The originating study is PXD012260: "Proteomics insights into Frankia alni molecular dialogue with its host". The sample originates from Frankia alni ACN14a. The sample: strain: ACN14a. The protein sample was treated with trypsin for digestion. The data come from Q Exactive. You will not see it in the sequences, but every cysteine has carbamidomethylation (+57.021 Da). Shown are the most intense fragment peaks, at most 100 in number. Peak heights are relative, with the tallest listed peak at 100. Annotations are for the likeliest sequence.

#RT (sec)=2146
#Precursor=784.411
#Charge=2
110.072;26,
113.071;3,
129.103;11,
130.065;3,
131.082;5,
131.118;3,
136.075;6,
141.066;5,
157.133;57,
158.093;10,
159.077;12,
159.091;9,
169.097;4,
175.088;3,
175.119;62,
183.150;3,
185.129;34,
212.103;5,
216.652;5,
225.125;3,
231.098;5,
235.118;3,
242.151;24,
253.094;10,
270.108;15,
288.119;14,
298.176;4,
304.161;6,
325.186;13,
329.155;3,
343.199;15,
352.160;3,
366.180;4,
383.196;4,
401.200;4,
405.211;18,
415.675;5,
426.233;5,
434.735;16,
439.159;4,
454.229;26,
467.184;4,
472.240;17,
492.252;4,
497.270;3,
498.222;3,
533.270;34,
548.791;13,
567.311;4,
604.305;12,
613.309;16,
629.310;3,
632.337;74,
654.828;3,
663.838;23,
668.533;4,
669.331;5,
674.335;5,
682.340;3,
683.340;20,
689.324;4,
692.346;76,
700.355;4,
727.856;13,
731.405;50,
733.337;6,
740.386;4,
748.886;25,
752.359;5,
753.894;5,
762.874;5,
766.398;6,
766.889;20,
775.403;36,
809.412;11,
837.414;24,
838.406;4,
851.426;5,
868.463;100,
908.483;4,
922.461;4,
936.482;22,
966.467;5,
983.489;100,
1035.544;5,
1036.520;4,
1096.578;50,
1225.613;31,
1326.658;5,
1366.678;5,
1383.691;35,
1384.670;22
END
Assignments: 868.463 [y7], 983.489 [y8], 692.346 [y12^2+], 632.337 [y5], 175.119 [y1], 157.133 [a2], 731.405 [y6], 1096.578 [y9], 775.403 [parent-18^2+], 1383.691 [y12], 533.270 [y4], 185.129 [b2], 1225.613 [y10], 110.072 [H immonium], 454.229 [b5-18], 748.886 [y13^2+], 837.414 [b8], 242.151 [b3], 663.838 [y11^2+], 936.482 [b9], 683.340 [y12-18^2+], 405.211 [y3], 472.240 [b5], 613.309 [y10^2+], 434.735 [y7^2+], 270.108 [internal GTE-18], 343.199 [b4], 288.119 [internal GTE], 548.791 [y9^2+], 325.186 [b4-18], 159.077 [internal GT], 604.305 [y10-18^2+], 809.412 [a8], 253.094 [internal DH], 158.093 [y1-17], 304.161 [y2], 1326.658 [y11], 1035.544 [b10], 966.467 [y8-17], 1366.678 [y12-17], 231.098 [internal TE], 851.426 [y7-17], 141.066 [internal GT-18], 131.082 [internal GT-28], 740.386 [y13-17^2+], 567.311 [b6-18], 492.252 [y8^2+], 908.483 [a9], 366.180 [internal IDH], 700.355 [b7], 654.828 [y11-18^2+], 682.340 [b7-18], 352.160 [internal DHV]
Best candidate: ALGTEIDHVVQTER
Probability: 0.99
Other possibilities: none found
PTMs: none | Calculated mass: 1566.8002 Da | Explained intensity: 85% | Bond coverage: 13 of 13 | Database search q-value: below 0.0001 | Observed mass: 1566.807 Da | Residues the ladder does not order: none